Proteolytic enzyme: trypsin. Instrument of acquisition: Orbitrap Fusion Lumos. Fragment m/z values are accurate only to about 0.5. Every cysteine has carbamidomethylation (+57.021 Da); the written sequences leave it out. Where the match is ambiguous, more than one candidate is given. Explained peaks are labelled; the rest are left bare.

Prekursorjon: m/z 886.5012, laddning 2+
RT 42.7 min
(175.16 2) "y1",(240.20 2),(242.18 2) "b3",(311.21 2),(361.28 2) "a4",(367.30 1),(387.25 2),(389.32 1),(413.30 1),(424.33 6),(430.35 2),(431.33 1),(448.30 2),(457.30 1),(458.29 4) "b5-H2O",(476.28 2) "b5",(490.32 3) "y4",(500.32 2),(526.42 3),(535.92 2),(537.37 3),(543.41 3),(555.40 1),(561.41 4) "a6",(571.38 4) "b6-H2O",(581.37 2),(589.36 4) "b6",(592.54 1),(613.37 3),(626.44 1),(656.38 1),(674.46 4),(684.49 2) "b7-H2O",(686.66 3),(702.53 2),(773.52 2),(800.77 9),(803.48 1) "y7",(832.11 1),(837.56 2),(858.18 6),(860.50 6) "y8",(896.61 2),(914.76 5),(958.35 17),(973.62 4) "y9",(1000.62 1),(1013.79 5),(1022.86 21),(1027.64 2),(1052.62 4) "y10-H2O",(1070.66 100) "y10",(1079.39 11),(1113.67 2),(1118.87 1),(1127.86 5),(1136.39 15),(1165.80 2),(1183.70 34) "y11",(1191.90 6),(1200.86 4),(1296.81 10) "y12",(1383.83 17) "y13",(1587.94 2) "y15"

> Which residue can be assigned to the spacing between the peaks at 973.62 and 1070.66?
The gap comes to 97.04. The residue that fits is proline (P), residue mass 97.05.

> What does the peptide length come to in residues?
Its length is 17 residues.

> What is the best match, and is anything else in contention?
LAGFSILPIGEAISIDR
Conf.: confident